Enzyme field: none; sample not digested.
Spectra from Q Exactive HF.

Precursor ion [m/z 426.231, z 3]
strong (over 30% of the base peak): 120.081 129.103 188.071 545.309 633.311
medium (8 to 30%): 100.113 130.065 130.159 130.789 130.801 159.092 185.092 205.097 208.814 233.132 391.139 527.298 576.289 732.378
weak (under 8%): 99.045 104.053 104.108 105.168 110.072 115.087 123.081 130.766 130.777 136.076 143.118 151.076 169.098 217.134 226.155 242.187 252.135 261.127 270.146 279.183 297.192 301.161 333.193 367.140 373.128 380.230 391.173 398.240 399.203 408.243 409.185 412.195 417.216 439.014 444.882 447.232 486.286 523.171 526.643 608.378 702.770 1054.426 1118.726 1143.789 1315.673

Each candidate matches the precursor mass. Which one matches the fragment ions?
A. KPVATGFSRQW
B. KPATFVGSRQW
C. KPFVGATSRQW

The answer is B, KPATFVGSRQW.

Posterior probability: 99%
Assigned peaks: y5 = 633.311, b5 = 545.309, immonium F = 120.081, immonium W = 159.092, b5-H2O = 527.298, y4 = 576.289, y1 = 205.097, y6 = 732.378, b4 = 398.240, int(GSR) = 301.161, int(PA) = 169.098, b2 = 226.155, b4-H2O = 380.230, int(PATF) = 417.216, int(PAT) = 270.146, b3 = 297.192, int(PAT-H2O) = 252.135, b3-H2O = 279.183